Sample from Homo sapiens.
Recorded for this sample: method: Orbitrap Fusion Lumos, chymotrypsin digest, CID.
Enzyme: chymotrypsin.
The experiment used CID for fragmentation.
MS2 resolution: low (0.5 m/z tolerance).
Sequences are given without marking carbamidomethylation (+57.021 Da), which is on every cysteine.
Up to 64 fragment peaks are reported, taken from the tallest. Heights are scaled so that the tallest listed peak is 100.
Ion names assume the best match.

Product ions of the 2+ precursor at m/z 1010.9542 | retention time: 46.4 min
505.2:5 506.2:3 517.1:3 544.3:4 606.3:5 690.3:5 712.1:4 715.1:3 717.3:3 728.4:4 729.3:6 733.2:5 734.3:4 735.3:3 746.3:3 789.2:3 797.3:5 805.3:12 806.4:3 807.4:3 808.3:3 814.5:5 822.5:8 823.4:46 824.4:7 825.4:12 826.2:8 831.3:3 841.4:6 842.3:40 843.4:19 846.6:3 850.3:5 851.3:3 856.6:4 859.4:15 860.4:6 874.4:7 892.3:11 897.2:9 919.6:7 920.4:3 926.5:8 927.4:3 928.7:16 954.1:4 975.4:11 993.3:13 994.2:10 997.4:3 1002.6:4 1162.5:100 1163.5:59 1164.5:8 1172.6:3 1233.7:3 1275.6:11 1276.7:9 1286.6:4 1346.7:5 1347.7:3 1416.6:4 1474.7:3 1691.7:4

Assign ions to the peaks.
y6 = 606.3 | y8 = 850.3 | y11 = 1162.5 | y12 = 1275.6 | y13 = 1346.7 | y14 = 1474.7 | y16 = 1691.7 | y16 2+ = 846.6 | y17 2+ = 897.2 | y18 2+ = 954.1 | b7 = 746.3 | b8 = 859.4 | b12 = 1286.6 | b18 2+ = 928.7 | y7-H2O = 717.3 | b7-H2O = 728.4 | b7-NH3 = 729.3 | b8-H2O = 841.4 | b8-NH3 = 842.3 | a8 = 831.3 | b8-NH3 isotope = 843.4 | b8 isotope = 860.4 | y11 isotope = 1163.5 | y12 isotope = 1276.7 | y13 isotope = 1347.7

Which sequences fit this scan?
NNTGCQALPSQDEGPSKAF, probability 0.99